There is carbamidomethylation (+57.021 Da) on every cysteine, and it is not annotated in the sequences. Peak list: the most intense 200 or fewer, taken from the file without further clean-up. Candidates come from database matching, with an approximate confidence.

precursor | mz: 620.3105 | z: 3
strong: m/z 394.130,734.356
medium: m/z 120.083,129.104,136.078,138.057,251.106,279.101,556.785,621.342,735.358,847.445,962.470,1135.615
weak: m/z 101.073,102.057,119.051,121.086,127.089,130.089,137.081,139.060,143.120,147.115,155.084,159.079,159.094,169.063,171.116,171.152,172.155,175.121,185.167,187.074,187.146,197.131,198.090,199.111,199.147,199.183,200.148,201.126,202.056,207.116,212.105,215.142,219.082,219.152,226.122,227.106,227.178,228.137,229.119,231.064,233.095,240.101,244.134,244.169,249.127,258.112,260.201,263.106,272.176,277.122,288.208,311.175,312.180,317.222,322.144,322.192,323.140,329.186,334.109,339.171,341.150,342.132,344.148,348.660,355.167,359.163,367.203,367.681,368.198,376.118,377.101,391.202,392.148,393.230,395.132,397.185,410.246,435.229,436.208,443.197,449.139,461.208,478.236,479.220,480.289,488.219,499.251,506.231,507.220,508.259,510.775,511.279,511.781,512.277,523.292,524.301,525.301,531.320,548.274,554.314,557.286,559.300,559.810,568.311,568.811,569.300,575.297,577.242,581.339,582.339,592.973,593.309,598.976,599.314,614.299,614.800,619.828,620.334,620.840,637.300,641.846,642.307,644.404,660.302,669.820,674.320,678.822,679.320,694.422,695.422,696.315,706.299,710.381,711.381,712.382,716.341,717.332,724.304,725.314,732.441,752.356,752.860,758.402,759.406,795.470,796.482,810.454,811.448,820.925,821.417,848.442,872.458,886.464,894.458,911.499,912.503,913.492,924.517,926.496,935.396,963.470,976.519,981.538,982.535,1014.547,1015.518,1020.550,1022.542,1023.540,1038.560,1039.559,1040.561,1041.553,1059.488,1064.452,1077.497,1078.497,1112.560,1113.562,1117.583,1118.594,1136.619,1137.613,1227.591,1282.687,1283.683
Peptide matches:
  AM(ox)DDKFPGGETLTYGLK | 99%
Modifications: oxidation on M2 | Formula: C82H127N19O28S | Precursor mass error: +14.9 ppm | Bond coverage: 15 of 16 | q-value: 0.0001 | From protein: BMP family protein (RAK27_06530, A0AAW9JUP6) | Residues: 297-313 | Neutral mass: 1857.910 Da | Stretches of unproven order: A1-M2
Annotated peaks: 147.115 is y1 +K | 260.201 is y2 +L | 317.222 is y3 +G | 480.289 is y4 +Y | 581.339 is y5 +T | 694.422 is y6 +L | 795.470 is y7 +T | 924.517 is y8 +E | 981.538 is y9 +G | 1038.560 is y10 +G | 1135.615 is y11 +P | 568.311 is y11^2 | 1282.687 is y12 +F | 641.846 is y12^2 | 820.925 is y15^2 +DDK | 219.082 is b2 +AM(ox) | 334.109 is b3 +D | 449.139 is b4 +D | 577.242 is b5 +K | 724.304 is b6 +F | 935.396 is b9 +PGG | 1064.452 is b10 +E | 129.104 is y1-18 | 130.089 is y1-17 | 1020.550 is y10-18 | 510.775 is y10-18^2 | 559.300 is y11-18^2 | 155.084 is b2-64 | 706.299 is b6-18 | 696.315 is a6 | 598.976 is p-64^3 | 614.299 is p-18^3 | 212.105 is internal-PGG | 322.144 is internal-TYG | 341.150 is internal-PGGE | 359.163 is internal-DDK | 391.202 is internal-DKF | 435.229 is internal-LTYG | 506.231 is internal-DDKF | 102.057 is immonium E | 120.083 is immonium F | 136.078 is immonium Y | 121.086 is immonium F isotope | 137.081 is immonium Y isotope | 568.811 is y11^2 isotope | 582.339 is y5 isotope | 599.314 is p-64^3 isotope | 695.422 is y6 isotope | 725.314 is b6 isotope | 982.535 is y9 isotope | 1039.559 is y10 isotope | 1040.561 is y10 2nd isotope | 1136.619 is y11 isotope | 1137.613 is y11 2nd isotope | 1283.683 is y12 isotope
Another precursor seems to contribute: YDDLPEDAFR [z=2] - 175.121 is y1 | 279.101 is b2 | 322.192 is y2 | 393.230 is y3 | 394.130 is b3 | 508.259 is y4 | 637.300 is y5 | 734.356 is y6 | 847.445 is y7 | 962.470 is y8 | 1077.497 is y9

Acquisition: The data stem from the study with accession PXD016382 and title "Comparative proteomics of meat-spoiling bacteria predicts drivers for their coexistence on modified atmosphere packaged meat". The sample: material: bacterial cells; medium: meat simulation medium; time: exponential growth phase. Proteins were cut into peptides with trypsin. Instrument: Q Exactive HF-X (fragmentation by HCD).